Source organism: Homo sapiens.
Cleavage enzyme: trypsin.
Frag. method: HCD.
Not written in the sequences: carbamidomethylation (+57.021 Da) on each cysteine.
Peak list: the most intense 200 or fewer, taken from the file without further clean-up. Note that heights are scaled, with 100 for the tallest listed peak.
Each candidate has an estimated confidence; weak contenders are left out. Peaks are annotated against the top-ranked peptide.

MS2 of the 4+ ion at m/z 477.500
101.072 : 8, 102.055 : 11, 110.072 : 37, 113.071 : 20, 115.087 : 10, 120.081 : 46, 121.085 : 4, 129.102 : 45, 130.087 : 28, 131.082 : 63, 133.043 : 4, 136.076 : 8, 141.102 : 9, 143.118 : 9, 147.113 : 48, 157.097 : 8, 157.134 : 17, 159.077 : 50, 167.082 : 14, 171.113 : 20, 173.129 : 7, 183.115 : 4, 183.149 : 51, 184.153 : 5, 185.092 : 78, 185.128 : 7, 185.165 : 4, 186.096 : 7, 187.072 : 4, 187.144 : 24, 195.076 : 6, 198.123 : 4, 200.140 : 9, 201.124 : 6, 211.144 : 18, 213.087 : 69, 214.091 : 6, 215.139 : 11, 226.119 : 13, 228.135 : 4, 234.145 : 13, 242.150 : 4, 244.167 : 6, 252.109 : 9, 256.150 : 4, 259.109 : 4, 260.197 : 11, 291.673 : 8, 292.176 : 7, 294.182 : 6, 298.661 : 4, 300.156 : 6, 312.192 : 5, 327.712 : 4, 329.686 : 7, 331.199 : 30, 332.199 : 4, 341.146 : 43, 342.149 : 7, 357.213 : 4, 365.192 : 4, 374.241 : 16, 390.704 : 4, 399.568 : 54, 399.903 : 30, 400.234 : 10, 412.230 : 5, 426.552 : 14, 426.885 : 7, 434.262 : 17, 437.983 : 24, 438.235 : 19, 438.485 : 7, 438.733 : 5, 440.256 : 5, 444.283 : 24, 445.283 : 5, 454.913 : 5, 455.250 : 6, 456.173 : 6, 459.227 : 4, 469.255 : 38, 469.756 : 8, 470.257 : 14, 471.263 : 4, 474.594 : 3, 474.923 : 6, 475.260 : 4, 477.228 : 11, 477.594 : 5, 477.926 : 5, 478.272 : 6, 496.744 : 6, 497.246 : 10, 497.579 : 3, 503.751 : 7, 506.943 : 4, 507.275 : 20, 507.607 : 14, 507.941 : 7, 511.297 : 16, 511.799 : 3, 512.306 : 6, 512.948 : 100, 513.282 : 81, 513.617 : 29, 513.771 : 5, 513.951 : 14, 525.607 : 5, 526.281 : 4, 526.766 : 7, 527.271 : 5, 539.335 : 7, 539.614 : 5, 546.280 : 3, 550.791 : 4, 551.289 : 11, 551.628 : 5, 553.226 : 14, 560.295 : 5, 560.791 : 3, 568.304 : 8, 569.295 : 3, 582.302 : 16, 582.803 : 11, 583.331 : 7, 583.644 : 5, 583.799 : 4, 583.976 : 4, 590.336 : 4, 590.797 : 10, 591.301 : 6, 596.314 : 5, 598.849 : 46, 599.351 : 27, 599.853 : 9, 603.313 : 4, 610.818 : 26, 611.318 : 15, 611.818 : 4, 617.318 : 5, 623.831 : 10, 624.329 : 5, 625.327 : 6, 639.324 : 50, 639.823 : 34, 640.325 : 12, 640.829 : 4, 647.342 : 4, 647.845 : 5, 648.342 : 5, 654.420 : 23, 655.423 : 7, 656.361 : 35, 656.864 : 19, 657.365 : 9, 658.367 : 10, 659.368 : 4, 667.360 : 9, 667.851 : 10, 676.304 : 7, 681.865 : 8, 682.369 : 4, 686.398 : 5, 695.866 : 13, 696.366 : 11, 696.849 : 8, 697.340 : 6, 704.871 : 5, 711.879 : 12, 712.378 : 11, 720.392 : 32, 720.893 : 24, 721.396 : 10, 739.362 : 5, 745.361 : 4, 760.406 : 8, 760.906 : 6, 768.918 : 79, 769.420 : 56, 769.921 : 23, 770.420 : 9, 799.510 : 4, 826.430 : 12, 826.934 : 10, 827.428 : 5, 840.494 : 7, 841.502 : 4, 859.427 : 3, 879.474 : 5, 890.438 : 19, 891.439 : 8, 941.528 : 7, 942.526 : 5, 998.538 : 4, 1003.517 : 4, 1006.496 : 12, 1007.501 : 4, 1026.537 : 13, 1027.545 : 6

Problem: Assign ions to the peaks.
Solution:
* 512.948 = y13 3+
* 513.282 = y13 3+ 13C
* 768.918 = y13 2+
* 131.082 = a2
* 769.420 = y13 2+ 13C
* 399.568 = y10 3+
* 159.077 = b2
* 147.113 = y1
* 120.081 = imm(F)
* 598.849 = y10 2+
* 129.102 = y1-H2O
* 341.146 = int(DPQ)
* 110.072 = imm(H)
* 656.361 = y11 2+
* 720.392 = y12 2+
* 399.903 = y10 3+ 13C
* 513.617 = y13 3+ 13C2
* 130.087 = y1-NH3
* 599.351 = y10 2+ 13C
* 437.983 = y15 4+
* 720.893 = y12 2+ 13C
* 769.921 = y13 2+ 13C2
* 656.864 = y11 2+ 13C
* 438.235 = y15 4+ 13C
* 511.297 = y4
* 374.241 = y3
* 553.226 = int(PDPQD)
* 513.951 = y13 3+ 13C3
* 711.879 = y12-NH3 2+
* 826.430 = y14 2+
* 260.197 = y2
* 551.289 = y14 3+
* 712.378 = y12-NH3 2+ 13C
* 658.367 = y5
* 721.396 = y12 2+ 13C2
* 400.234 = y10 3+ 13C2
* 826.934 = y14 2+ 13C
* 770.420 = y13 2+ 13C3
* 599.853 = y10 2+ 13C2
* 657.365 = y11 2+ 13C2
* 101.072 = imm(Q)
* 760.406 = y13-NH3 2+
* 329.686 = y5 2+
* 438.485 = y15 4+ 13C2
* 941.528 = y8
* 342.149 = int(DPQ) 13C
* 760.906 = y13-NH3 2+ 13C
* 456.173 = int(DPQD)
* 647.845 = y11-NH3 2+
* 942.526 = y8 13C
* 551.628 = y14 3+ 13C
* 583.644 = y15 3+
* 438.733 = y15 4+ 13C3
* 648.342 = y11-NH3 2+ 13C
* 596.314 = int(PQDVR)
* 357.213 = y3-NH3
* 365.192 = int(HNI)
* 659.368 = y5 13C
* 583.976 = y15 3+ 13C
* 256.150 = y4 2+
* 590.336 = y10-NH3 2+
* 121.085 = imm(F) 13C
* 228.135 = a3

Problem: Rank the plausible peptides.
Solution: ASPDPQDVRPSVFHNIK (confidence 0.99)